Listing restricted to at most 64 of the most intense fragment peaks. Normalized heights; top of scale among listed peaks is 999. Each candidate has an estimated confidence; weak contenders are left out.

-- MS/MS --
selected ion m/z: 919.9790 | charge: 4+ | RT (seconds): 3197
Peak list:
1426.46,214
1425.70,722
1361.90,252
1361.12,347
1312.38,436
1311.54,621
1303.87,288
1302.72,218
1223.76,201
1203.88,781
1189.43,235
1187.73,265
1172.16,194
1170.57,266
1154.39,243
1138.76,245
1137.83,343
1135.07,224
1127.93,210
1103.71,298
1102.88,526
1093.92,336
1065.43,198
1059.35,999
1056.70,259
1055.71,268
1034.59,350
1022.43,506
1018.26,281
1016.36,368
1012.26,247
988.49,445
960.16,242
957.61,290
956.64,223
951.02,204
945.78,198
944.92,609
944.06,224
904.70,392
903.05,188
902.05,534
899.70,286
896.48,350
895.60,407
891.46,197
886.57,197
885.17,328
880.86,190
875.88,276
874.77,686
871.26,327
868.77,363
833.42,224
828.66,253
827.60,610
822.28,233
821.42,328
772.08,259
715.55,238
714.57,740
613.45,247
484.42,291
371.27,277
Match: GTIQELGQN[+0.9840]QYAVSGEIFVVDRN[+0.9840]TVEITELPVR (confidence 25%) / GTIQELGQNQ[+0.9840]YAVSGEIFVVDRN[+0.9840]TVEITELPVR (confidence 25%) / GTIQELGQNQYAVSGEIFVVDRN[+0.9840]TVEITELPVR selected as M+1 (confidence 15%) / GTIQ[+0.9840]ELGQNQYAVSGEIFVVDRN[+0.9840]TVEITELPVR (confidence 10%) / anything else (confidence 25%)
Matched peaks, taking the likeliest candidate: 371.27 [y3] | 484.42 [y4] | 613.45 [y5] | 714.57 [y6] | 715.55 [y6 isotope] | 772.08 [y13(2+)] | 827.60 [y7 or b8] | 871.26 [y15(2+)] | 886.57 [b17-H2O(2+)] | 895.60 [b17(2+)] | 944.92 [y16(2+)] | 956.64 [y8] | 960.16 [b18-H2O(2+)] | 1055.71 [y9] | 1059.35 [b20-H2O(2+)] | 1137.83 [y20(2+)] | 1203.88 [b22(2+)] | 1302.72 [b24-H2O(2+)] | 1311.54 [b24(2+)] | 1361.12 [b25(2+)] | 1425.70 [y25(2+) or b26(2+)]

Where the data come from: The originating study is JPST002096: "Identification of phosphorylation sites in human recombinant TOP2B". The biological source of the sample is Homo sapiens. Digestion of the proteins employed trypsin. The peptide ions were fragmented by CID. Fragments were measured at unit resolution, so match them within 0.5 m/z.